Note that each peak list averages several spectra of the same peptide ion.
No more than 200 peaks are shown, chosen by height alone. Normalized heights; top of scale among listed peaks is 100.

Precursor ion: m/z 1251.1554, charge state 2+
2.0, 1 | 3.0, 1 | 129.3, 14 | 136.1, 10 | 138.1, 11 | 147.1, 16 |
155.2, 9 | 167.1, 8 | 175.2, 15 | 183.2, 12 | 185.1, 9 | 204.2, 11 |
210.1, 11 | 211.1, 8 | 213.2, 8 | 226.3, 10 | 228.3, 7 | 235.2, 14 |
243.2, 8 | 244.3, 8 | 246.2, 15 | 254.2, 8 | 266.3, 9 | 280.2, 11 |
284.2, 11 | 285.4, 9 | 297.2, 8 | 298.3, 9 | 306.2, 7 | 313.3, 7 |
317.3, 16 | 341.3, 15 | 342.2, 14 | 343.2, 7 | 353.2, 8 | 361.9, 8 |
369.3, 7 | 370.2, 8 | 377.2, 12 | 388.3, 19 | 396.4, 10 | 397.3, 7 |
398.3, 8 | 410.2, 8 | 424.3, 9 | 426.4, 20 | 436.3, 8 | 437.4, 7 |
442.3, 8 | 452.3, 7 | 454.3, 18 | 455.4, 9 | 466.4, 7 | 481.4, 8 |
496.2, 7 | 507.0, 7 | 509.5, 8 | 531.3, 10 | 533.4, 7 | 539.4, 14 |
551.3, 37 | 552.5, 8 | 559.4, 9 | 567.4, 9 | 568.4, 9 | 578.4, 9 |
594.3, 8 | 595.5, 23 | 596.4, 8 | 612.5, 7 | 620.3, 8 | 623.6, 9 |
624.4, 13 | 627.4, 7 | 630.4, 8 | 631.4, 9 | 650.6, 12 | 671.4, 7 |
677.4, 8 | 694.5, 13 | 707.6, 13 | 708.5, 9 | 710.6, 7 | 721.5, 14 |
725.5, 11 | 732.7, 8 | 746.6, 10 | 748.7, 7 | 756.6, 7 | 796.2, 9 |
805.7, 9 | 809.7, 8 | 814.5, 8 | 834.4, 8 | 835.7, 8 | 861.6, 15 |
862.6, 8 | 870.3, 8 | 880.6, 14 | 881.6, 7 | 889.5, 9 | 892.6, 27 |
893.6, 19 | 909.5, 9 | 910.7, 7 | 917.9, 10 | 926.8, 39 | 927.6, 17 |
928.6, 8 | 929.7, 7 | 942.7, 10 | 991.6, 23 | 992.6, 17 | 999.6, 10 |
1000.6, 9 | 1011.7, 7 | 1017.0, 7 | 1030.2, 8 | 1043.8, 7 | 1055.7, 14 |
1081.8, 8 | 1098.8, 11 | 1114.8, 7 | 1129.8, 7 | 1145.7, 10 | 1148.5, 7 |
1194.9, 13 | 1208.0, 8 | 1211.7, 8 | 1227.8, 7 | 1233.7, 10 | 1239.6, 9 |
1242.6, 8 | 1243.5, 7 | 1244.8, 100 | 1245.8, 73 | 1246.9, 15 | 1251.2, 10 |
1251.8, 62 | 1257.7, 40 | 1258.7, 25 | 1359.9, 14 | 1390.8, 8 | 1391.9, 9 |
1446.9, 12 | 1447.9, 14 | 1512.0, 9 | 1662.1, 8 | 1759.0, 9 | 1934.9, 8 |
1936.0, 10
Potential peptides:
#1 IPSVGLGTW[+15.9949]QSDPGVVGNAVYAAVK, 0.99
Modified residues: oxidation on W9 | Chemical formula: C113H177N29O35 | Share of listed intensity explained: 38% | Order not fixed by the main ion series: P2-S3, V4-G5, W9-Q10, P13-V15, G17-N18
Fragment annotation:
ion	m/z
immonium Y	136.1
y1	147.1
a2	183.2
y2-18	228.3
y2	246.2
b3-18	280.2
b3	298.3
y3	317.3
a4	369.3
y4-18	370.2
y4	388.3
b5-18	436.3
b5	454.3
y5-18	533.4
a6	539.4
y5	551.3
y5 isotope	552.5
b6	567.4
b7	624.4
y6	650.6
y14-18(2+)	671.4
y7	721.5
b8	725.5
y9	892.6
y9 isotope	893.6
b9-18	909.5
y10	991.6
y10 isotope	992.6
b10	1055.7
y24(2+)	1194.9
y13-17	1227.8
b12-18	1239.6
y13	1244.8
y13 isotope	1245.8
b12	1257.7
b12 isotope	1258.7
y14	1359.9
y15	1446.9

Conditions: Taxon: Zea mays. Frag. method: HCD. Fragment tolerance: 0.5 m/z.